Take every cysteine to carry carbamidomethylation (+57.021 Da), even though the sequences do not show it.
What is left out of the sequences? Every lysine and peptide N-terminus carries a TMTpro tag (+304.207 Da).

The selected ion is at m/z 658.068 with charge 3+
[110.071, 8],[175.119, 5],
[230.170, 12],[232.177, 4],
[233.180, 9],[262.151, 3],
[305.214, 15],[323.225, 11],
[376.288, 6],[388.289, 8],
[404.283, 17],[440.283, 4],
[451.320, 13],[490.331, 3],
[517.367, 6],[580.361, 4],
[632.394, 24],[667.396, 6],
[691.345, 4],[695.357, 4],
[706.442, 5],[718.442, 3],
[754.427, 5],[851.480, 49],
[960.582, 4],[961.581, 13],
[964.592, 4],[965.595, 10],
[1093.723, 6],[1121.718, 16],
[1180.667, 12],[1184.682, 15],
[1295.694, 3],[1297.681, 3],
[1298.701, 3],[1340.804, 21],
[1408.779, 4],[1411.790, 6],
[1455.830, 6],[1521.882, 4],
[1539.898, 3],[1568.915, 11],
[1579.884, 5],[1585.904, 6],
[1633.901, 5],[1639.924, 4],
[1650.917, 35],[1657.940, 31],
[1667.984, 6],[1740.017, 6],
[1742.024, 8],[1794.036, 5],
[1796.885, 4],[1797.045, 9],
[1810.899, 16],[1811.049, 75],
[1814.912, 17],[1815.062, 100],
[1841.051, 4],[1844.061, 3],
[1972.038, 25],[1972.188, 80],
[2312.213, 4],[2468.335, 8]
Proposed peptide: VLDGKPSSEK 0.99
Matched intensity: 35% | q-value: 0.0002 | Taxon: Rattus norvegicus | Precursor neutral mass: 1971.182 Da
Annotation: cleaved tag 305.214 | a1 376.288 | b1 404.283 | y1 451.320 | b2 517.367 | y2 580.361 | b3 632.394 | y3 667.396 | int(LDGK) 718.442 | y4 754.427 | y5 851.480 | a5 1093.723 | b5 1121.718 | y7 1340.804 | y8 1455.830 | b9 1521.882 | y9 1568.915 | parent 1972.188

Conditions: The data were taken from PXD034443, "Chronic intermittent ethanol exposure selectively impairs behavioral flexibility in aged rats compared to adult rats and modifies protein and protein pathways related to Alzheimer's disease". Species: Rattus norvegicus. Digestion protease: trypsin. Spectrometer: Q Exactive HF.